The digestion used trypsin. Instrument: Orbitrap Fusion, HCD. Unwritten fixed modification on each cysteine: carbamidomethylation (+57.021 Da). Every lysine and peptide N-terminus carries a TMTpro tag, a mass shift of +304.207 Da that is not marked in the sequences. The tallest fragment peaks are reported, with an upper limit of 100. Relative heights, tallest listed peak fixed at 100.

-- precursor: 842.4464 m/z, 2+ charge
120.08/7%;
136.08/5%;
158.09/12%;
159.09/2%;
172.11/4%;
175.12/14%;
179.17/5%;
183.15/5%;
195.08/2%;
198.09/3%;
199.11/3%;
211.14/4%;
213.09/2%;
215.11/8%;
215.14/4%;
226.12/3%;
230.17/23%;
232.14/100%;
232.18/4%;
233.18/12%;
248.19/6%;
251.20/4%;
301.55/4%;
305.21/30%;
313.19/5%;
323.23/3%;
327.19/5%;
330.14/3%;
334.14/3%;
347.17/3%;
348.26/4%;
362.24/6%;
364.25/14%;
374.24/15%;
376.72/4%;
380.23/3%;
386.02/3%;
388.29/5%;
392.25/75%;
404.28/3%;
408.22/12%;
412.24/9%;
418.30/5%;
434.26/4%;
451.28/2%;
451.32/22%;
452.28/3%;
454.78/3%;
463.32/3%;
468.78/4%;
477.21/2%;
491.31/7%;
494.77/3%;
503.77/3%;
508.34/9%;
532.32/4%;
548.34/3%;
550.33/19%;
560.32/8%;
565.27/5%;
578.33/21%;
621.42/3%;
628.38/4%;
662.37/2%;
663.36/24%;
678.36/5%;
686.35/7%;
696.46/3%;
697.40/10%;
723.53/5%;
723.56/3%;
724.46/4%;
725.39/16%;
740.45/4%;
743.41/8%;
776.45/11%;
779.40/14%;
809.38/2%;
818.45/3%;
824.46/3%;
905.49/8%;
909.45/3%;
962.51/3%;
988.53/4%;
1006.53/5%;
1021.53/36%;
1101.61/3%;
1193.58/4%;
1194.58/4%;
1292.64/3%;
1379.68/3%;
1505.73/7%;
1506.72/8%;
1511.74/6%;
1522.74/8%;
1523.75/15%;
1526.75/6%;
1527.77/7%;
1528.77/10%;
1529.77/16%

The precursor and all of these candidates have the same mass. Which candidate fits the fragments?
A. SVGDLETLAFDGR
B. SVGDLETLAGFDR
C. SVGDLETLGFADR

A (SVGDLETLAFDGR).

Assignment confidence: 0.99
Matched peaks: 120.08 = imm(F), 158.09 = y1-NH3, 175.12 = y1, 215.11 = y2-NH3, 215.14 = internal TL, 232.14 = y2, 305.21 = tag ion, 330.14 = y3-NH3, 334.14 = internal AFD, 347.17 = y3, 364.25 = a1, 392.25 = b1, 463.32 = a2, 477.21 = y4-NH3, 491.31 = b2, 548.34 = b3, 565.27 = y5, 663.36 = b4, 678.36 = y6, 776.45 = b5, 779.40 = y7, 905.49 = b6, 988.53 = b7-H2O, 1006.53 = b7, 1021.53 = y9, 1101.61 = b8-H2O, 1193.58 = y11, 1194.58 = y11 13C, 1292.64 = y12